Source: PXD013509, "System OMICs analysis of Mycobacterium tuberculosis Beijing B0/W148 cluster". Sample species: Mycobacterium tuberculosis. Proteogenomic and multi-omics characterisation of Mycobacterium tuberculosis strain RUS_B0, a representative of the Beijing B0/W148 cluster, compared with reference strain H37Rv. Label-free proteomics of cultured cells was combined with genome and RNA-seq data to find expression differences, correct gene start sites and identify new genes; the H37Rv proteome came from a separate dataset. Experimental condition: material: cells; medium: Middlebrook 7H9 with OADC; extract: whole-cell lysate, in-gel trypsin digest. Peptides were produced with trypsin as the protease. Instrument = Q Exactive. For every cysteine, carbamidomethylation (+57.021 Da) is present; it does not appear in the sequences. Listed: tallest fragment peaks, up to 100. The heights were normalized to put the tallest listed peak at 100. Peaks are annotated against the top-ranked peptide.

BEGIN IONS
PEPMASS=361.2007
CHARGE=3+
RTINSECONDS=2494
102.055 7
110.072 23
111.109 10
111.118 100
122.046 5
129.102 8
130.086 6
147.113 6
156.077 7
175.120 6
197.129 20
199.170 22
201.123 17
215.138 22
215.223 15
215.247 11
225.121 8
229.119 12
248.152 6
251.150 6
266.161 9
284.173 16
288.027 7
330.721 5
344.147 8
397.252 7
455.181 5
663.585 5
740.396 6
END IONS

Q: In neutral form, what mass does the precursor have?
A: M = (m/z − 1.00728) × 3 = 1080.580 Da.

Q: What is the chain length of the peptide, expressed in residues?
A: It has 9 residues.

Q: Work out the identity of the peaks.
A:
* 102.055 = imm(E)
* 110.072 = imm(H)
* 129.102 = y1-18
* 130.086 = y1-17
* 147.113 = y1
* 201.123 = a2
* 229.119 = b2
* 266.161 = y2-18
* 284.173 = y2
* 344.147 = internal LDD
* 740.396 = y6

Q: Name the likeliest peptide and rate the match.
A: VELDDLLHK
Assignment confidence: 99%
Alternative assignments: none close